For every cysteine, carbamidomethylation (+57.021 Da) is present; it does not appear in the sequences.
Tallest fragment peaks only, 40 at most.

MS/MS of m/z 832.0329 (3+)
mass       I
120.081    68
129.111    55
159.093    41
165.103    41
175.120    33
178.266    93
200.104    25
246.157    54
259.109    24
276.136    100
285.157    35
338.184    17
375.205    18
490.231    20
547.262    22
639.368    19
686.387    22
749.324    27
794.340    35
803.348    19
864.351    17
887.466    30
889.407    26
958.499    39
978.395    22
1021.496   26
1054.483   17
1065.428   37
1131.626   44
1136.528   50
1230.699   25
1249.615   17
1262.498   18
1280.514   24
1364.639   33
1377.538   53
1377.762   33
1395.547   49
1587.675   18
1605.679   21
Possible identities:
1. FQVDVGDQPLN(deam)GSASNDSDWDAR: 98%
PTMs: deamidation on N11; Precursor mass error: +3.5 ppm; Explained intensity: 55%; Backbone bonds with an ion: 13 of 22; Precursor neutral mass: 2493.077 Da; Order taken from the database: F1-Q2, V5-Q8, P9-L10, G12-A14, S18-D19, W20-D21
Matched peaks: 120.08 = imm. F | 159.09 = imm. W | 175.12 = y1 | 246.16 = y2 | 259.11 = b2-NH3 | 276.14 = b2 | 375.21 = b3 | 490.23 = b4 | 547.26 = y4 | 749.32 = y6 | 794.34 = y15-H2O++ | 803.35 = y15++ | 864.35 = y7 | 889.41 = b8 | 978.40 = y8 | 1065.43 = y9 | 1262.50 = y12-H2O | 1280.51 = y12 | 1377.54 = y13-H2O | 1395.55 = y13 | 1587.68 = y15-H2O | 1605.68 = y15

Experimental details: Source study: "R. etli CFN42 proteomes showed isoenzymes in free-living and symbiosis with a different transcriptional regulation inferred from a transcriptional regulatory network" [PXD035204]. The sample was prepared from Rhizobium etli CFN 42. Experimental condition: strain: CFN42; material: bacteroids from root nodules; setting: symbiosis with Phaseolus vulgaris; time: 18 days post-inoculation. Digestion enzyme: trypsin. Acquisition: HCD on LTQ.